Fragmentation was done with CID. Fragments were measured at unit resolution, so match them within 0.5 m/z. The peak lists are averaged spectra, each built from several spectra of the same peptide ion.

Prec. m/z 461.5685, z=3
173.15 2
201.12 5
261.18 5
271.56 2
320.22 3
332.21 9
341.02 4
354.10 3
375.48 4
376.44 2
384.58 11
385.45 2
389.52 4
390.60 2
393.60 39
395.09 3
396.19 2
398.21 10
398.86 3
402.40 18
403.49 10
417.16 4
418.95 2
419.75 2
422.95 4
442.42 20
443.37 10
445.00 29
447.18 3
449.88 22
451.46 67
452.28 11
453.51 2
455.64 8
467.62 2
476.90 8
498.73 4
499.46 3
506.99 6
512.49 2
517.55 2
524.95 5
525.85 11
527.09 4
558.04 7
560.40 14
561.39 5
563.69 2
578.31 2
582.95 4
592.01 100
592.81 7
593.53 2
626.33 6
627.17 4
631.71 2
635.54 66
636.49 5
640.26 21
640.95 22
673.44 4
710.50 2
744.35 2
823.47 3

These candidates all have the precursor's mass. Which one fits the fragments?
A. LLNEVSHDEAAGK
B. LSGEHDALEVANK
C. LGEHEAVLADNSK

Option B. Matched b and y ions: 4 for A, 15 for B and 1 for C.

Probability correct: 99%
Ion assignments: 201.12 = b2, 261.18 = y2, 320.22 = b6^2+, 332.21 = y3, 476.90 = b9^2+, 498.73 = y9^2+, 560.40 = y5, 561.39 = y5 isotope, 592.01 = y11^2+, 635.54 = y12^2+, 673.44 = y6, 744.35 = y7, 823.47 = b8